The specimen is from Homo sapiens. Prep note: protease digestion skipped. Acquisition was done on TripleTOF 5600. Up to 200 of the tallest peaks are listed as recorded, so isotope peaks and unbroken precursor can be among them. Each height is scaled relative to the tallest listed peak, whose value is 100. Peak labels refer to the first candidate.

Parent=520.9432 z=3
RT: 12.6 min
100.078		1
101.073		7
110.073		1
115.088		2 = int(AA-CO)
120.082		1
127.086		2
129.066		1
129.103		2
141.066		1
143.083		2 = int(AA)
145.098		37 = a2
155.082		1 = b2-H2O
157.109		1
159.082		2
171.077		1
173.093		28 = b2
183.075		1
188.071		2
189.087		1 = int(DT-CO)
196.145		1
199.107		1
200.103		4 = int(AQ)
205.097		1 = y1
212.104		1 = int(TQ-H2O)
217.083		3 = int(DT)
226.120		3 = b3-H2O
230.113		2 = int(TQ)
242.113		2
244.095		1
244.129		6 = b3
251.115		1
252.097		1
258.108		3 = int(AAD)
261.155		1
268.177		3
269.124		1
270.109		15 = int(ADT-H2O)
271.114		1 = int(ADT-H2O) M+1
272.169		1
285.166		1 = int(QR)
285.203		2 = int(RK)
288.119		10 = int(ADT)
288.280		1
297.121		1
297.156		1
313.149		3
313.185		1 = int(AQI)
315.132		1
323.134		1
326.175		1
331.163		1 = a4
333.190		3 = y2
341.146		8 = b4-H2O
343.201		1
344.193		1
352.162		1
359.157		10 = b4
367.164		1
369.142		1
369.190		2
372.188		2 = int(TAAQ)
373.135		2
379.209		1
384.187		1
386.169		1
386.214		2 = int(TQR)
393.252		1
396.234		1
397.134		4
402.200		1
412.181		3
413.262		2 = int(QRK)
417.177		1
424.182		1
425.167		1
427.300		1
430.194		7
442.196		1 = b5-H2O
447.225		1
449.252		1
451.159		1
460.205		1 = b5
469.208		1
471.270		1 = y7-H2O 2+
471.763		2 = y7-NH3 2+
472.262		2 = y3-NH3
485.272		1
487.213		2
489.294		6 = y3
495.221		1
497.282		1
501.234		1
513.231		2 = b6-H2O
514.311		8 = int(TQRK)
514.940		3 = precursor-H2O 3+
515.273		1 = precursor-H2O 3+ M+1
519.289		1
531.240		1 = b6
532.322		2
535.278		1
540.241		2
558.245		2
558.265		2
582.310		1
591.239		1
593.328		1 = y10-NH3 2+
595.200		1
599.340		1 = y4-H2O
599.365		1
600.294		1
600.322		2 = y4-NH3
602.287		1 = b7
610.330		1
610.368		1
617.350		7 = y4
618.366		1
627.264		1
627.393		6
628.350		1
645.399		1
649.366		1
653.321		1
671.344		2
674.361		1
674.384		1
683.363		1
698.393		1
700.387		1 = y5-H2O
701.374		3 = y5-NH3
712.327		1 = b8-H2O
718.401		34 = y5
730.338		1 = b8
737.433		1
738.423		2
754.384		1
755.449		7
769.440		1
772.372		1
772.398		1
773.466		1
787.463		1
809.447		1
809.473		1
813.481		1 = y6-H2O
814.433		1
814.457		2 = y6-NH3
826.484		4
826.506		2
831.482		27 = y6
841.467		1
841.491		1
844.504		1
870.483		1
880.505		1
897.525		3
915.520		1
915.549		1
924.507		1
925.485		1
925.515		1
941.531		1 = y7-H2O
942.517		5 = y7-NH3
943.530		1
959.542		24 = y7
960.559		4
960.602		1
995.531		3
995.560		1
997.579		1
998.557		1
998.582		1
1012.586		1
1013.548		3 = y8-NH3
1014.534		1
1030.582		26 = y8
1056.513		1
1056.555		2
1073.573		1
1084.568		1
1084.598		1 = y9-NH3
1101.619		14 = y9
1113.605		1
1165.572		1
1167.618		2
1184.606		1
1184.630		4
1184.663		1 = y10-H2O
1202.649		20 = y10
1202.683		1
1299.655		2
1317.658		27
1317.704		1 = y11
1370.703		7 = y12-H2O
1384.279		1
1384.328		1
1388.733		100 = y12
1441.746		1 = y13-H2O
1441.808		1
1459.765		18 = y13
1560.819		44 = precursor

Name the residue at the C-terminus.
W (tryptophan).

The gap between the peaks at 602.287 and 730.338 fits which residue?
Gap 128.051: glutamine (Q), residue mass 128.059.

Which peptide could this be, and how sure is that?
TAADTAAQITQRKW
Match probability: 99%

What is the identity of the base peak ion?
The annotation at m/z 1388.733 is y12, which stands for the last 12 residues (ADTAAQITQRKW), charge 1+.

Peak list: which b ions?
b2, b3, b4, b5, b6, b7 and b8.

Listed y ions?
y1, y2, y3, y4, y5, y6, y7, y8, y9, y10, y11, y12 and y13.

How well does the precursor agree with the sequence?
+1.4 ppm, based on a calculated m/z of 520.9425.